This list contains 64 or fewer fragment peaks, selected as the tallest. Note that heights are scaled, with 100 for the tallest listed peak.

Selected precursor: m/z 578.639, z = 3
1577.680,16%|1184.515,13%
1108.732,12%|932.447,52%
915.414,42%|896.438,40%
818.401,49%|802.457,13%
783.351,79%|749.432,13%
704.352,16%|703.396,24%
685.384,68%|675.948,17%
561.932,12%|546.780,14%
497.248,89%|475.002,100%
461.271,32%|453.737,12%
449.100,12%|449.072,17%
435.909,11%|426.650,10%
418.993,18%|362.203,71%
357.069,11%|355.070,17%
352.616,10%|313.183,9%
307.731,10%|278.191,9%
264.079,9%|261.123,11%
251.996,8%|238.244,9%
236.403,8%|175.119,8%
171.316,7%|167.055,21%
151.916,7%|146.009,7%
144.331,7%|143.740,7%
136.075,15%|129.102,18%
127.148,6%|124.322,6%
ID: KSISSLSVNNDQVSQK
Probability correct: 0.90
Modified residues: none
Elemental formula: C71H124N22O28
Cleavages seen: 6 of 15
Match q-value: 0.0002
From protein: DNA-directed RNA polymerase subunit beta'' (rpoC2, P56764)
Position in protein: 510-525
Peak identities:
y3+ +SQK: 362.203
y4+ +V: 461.271
y6+ +DQ: 704.352
y7+ +N: 818.401
y8+ +N: 932.447
b7+: 703.396
b8+ +V: 802.457
y1-H2O+: 129.102
y8-NH3+: 915.414
b7-H2O+: 685.384

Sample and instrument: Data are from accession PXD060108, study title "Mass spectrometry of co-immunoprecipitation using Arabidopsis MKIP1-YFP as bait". The specimen is from Arabidopsis thaliana. Co-immunoprecipitation with anti-YFP beads coupled to shotgun proteomics was used to identify proteins bound to the plastid protein MKIP1 in Arabidopsis lines expressing MKIP1-YFP, with untransformed wild-type (Col-0) plants as controls. Three independent experiments with multiple replicate plants were analysed separately. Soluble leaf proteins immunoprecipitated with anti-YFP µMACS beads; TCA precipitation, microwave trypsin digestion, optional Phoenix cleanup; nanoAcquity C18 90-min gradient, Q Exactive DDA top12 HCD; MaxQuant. Digested with trypsin. These spectra were measured on Q Exactive. Fragment m/z values are singly charged equivalents where a charge could be assigned, and as recorded otherwise.